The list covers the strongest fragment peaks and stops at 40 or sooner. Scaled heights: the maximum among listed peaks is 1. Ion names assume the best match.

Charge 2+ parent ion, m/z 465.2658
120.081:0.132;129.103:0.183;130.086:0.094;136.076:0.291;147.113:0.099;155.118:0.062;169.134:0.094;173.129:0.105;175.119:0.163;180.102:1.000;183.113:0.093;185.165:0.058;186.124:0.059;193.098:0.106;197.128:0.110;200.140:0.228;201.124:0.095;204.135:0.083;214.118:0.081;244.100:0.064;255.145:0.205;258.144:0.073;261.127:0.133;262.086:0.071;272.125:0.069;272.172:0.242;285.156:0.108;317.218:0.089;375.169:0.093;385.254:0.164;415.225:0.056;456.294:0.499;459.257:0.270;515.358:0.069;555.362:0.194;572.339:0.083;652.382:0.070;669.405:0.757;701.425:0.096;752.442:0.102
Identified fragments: 175.119 (y1) | 197.128 (b2-CH4SO) | 255.145 (y2-NH3) | 261.127 (b2) | 272.172 (y2) | 285.156 (int NVA) | 375.169 (b3) | 385.254 (y3) | 456.294 (y4) | 555.362 (y5) | 652.382 (y6-NH3) | 669.405 (y6) | 752.442 (y7-CH4SO)
Leading candidate: LM(+15.99)NVALPR (0.99)
Modifications: oxidation on M2
Molecular formula: C40H72N12O11S
Error: +0.7 ppm
Intensity explained: 43%
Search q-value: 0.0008
Stretches of unproven order: L1-M2

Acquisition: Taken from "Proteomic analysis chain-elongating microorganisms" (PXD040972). Sample conditions: organism: Clostridium kluyveri-dominated enrichment culture; material: cell pellet; medium: mineral medium. Cleavage enzyme: trypsin. MS2 spectra: HCD, acquired on Q Exactive.